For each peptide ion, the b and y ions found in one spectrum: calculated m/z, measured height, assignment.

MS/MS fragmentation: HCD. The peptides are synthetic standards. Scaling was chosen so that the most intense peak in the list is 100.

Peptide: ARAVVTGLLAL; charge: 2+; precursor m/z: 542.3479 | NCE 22
441.282		100 (b9++)
476.801		72 (b10++)
768.473		43 (b8)
203.139		42 (y2)
881.557		39 (b9)
384.740		34 (b8++)
952.594		11 (b10)
316.223		8 (y3)
132.102		8 (y1)
497.319		6 (b5)
655.389		5 (b7)
598.367		3 (b6)
587.376		2 (y6)
398.251		2 (b4)
328.198		1 (b7++)
486.329		1 (y5)
686.445		1 (y7)
429.307		1 (y4)
228.146		1 (b2)
299.183		1 (b3)

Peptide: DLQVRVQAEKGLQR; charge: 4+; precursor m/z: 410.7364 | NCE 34
473.283		100 (y4)
471.276		58 (y12+++)
428.590		55 (y11+++)
175.119		51 (y1)
601.378		25 (y5)
301.193		19 (y5++)
229.118		18 (b2)
303.178		14 (y2)
416.262		14 (y3)
395.567		13 (y10+++)
401.233		9 (y7++)
642.381		7 (y11++)
730.421		7 (y6)
584.328		6 (b10++)
592.847		6 (y10++)
801.458		4 (y7)
446.589		4 (b12+++)
365.714		3 (y6++)
514.796		3 (y9++)
508.970		3 (y13+++)
389.888		3 (b10+++)
612.346		2 (b5)
357.177		2 (b3)
711.415		2 (b6)
669.380		1 (b12++)
706.410		1 (y12++)
208.634		1 (y3++)
489.276		1 (b13+++)

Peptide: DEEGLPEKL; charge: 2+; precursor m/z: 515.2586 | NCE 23
486.292		100 (y4)
245.077		64 (b2)
785.440		54 (y7)
656.398		36 (y6)
544.225		27 (b5)
431.141		24 (b4)
260.197		14 (y2)
374.119		13 (b3)
132.102		11 (y1)
599.376		6 (y5)
393.224		5 (y7++)
389.239		5 (y3)

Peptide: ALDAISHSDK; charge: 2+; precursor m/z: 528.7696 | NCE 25
872.411		100 (y8)
573.263		39 (y5)
185.128		36 (b2)
436.709		36 (y8++)
300.155		28 (b3)
686.347		27 (y6)
757.384		26 (y7)
493.251		24 (y9++)
371.193		22 (b4)
349.172		7 (y3)
910.427		7 (b9)
486.231		6 (y4)
147.113		6 (y1)
379.196		5 (y7++)
484.277		5 (b5)
795.400		2 (b8)
708.367		2 (b7)
262.140		2 (y2)
985.495		1 (y9)
571.309		1 (b6)
343.677		1 (y6++)

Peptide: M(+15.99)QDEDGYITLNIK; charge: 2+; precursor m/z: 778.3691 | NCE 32
588.372		100 (y5)
374.240		68 (y3)
276.101		64 (b2)
701.456		60 (y6)
921.540		56 (y8)
1280.637		53 (y11)
487.324		46 (y4)
1036.567		45 (y9)
391.128		40 (b3)
147.113		33 (y1)
260.197		33 (y2)
1165.610		32 (y10)
864.519		18 (y7)
520.171		13 (b4)
855.283		12 (b7)
635.198		11 (b5)
968.367		7 (b8)
692.219		5 (b6)
1408.695		3 (y12)
1069.414		1 (b9)
1296.541		1 (b11)

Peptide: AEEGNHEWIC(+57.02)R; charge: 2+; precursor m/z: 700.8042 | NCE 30
600.764		100 (y9++)
634.313		96 (y4)
763.356		93 (y5)
536.243		67 (y8++)
900.414		66 (y6)
201.087		51 (b2)
335.150		48 (y2)
450.711		47 (y6++)
1071.479		39 (y8)
448.234		39 (y3)
665.286		36 (y10++)
767.295		36 (b7)
1200.521		31 (y9)
175.119		30 (y1)
638.253		28 (b6)
953.375		21 (b8)
1066.459		15 (b9)
1014.457		14 (y7)
507.732		13 (y7++)
330.130		11 (b3)
501.194		7 (b5)
1226.490		6 (b10)
387.151		2 (b4)

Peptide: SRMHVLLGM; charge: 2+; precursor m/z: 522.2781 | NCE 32
306.158		100 (b5++)
362.700		94 (b6++)
611.308		83 (b5)
724.392		79 (b6)
512.240		77 (b4)
150.058		29 (y1)
419.242		27 (b7++)
207.080		27 (y2)
256.624		17 (b4++)
837.476		16 (b7)
320.164		14 (y3)
447.753		12 (b8++)
894.498		11 (b8)
244.140		3 (b2)
433.248		3 (y4)
375.181		3 (b3)
532.316		1 (y5)

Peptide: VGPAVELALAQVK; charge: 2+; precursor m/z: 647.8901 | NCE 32
871.525		100 (y8)
569.845		64 (y11++)
629.398		59 (y6)
325.187		58 (b4)
742.482		54 (y7)
970.593		54 (y9)
445.277		40 (y4)
558.361		34 (y5)
1041.630		25 (y10)
254.150		24 (b3)
374.240		20 (y3)
424.255		18 (b5)
246.181		15 (y2)
147.113		12 (y1)
598.356		8 (y12++)
1195.704		7 (y12)
157.097		6 (b2)
553.298		5 (b6)
1138.683		5 (y11)
737.419		3 (b8)
666.382		3 (b7)
850.503		2 (b9)
1049.599		1 (b11)
921.540		1 (b10)
485.800		1 (y9++)
371.745		1 (y7++)

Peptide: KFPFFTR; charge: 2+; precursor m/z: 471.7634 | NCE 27
667.356		100 (y5)
667.360		100 (b5)
334.182		24 (y5++)
334.184		24 (b5++)
814.425		18 (y6)
276.167		14 (y2)
276.171		14 (b2)
570.303		5 (y4)
407.716		5 (y6++)
423.235		4 (y3)
175.119		1 (y1)
373.223		1 (b3)
285.655		1 (y4++)
520.292		1 (b4)

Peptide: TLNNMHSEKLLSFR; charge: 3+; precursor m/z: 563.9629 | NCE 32
738.375		100 (y12++)
215.139		22 (b2)
522.303		20 (y4)
979.557		19 (y8)
558.812		17 (y9++)
681.353		17 (y11++)
175.119		16 (y1)
409.219		15 (y3)
635.388		14 (y5)
1116.616		11 (y9)
794.917		11 (y13++)
624.332		11 (y10++)
763.482		6 (y6)
892.525		5 (y7)
329.182		3 (b3)
490.282		2 (y8++)
322.187		2 (y2)
382.245		2 (y6++)
1055.494		2 (b9)